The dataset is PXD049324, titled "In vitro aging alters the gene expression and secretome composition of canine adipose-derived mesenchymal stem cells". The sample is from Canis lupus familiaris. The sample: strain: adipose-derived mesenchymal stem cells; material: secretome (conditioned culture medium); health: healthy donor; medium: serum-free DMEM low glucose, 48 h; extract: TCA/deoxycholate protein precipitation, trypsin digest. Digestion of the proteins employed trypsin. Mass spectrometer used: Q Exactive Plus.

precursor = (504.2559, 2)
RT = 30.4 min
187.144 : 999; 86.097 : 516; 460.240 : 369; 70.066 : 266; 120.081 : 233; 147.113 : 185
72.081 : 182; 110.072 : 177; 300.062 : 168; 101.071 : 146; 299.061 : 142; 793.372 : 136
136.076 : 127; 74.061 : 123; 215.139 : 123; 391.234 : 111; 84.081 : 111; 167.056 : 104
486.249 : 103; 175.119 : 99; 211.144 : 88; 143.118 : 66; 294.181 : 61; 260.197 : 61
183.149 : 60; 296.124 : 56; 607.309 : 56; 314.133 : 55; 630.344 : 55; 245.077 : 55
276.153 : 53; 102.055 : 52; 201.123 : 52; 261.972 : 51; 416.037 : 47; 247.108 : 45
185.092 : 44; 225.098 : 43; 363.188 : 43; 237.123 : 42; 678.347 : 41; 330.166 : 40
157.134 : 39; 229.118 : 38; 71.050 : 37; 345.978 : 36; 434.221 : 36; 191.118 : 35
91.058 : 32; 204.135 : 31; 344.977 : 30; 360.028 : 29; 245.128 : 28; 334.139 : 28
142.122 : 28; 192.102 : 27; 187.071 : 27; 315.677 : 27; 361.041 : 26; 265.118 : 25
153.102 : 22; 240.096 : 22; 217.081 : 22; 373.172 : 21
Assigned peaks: y1 +K 147.11 | y2 +E 276.15 | y3 +S 363.19 | y4 +P 460.24 | y5 +F 607.31 | y6 +A 678.35 | y7 +D 793.37 | b2 +TL 215.14 | b3 +D 330.17 | a1 74.06 | a2 187.14 | internal PS 185.09 | internal DA 187.07 | internal LD-CO 201.12 | internal SE 217.08 | internal LD 229.12 | internal FP 245.13 | internal PSE-H2O 296.12 | internal PSE 314.13 | internal DAF 334.14 | P immonium 70.07 | K-NH3 immonium 84.08 | L/I immonium 86.10 | E immonium 102.06 | F immonium 120.08
Possible sequences:
1. TLDAFPSEK (99%)
Modifications: none; Precursor mass error: +0.1 ppm; Matched intensity: 59%; Cleavages seen: 7 of 8; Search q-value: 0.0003; Neutral mass: 1006.497 Da; Residues the ladder does not order: T1-L2